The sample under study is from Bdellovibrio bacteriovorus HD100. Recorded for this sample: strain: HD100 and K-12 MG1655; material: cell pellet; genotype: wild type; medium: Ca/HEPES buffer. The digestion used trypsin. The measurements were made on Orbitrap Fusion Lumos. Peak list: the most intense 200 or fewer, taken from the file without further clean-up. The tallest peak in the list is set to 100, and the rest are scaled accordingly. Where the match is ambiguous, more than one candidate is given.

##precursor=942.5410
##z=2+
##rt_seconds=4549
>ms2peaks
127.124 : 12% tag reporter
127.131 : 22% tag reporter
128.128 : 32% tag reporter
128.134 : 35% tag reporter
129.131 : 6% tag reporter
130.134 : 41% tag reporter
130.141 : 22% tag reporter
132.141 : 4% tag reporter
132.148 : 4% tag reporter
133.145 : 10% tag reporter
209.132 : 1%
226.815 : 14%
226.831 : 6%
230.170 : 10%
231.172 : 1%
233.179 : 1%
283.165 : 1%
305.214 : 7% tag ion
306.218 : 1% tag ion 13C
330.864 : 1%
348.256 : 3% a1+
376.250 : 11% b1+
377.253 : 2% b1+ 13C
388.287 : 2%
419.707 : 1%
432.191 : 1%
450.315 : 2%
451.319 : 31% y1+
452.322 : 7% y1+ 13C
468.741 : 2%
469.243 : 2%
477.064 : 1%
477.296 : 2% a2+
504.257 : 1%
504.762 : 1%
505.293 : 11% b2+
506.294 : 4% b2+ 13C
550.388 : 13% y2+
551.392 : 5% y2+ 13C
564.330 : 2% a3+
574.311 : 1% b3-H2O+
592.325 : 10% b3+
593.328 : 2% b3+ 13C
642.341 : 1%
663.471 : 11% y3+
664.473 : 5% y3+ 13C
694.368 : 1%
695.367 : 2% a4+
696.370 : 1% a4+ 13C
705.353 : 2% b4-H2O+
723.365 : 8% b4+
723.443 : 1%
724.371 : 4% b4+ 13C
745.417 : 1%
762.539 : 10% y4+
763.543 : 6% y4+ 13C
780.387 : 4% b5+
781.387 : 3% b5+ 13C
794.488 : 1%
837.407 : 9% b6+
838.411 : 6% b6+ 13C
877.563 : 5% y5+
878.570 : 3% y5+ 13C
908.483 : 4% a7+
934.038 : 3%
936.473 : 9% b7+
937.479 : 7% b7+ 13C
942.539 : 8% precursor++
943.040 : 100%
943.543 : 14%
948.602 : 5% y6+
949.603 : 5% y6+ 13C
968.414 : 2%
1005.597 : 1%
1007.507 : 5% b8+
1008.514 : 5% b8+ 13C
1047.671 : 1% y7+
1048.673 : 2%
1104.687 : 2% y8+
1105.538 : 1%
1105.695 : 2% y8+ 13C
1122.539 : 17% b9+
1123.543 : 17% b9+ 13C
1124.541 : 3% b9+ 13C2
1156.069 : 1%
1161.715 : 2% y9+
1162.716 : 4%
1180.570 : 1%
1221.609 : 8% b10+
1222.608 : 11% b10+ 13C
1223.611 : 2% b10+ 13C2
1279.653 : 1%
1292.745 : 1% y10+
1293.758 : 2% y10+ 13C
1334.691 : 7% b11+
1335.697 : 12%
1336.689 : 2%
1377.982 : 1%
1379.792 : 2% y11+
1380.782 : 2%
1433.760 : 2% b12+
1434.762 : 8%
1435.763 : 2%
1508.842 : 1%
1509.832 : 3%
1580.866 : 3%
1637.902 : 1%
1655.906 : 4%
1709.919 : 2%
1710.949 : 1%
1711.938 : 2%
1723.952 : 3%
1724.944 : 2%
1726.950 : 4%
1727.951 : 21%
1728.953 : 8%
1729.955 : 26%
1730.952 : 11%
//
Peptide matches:
1. [+304.2071]-AESMGGVADVLVK[+304.2071] 99%
Elemental formula: C70[13C]14H144N16[15N]4O25S
Theoretical neutral mass: 1883.0683 Da
Matched intensity: 63%
Cleavages seen: 12 of 12
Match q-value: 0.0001
Neutral mass: 1883.067 Da
Order not shown by the fragments: none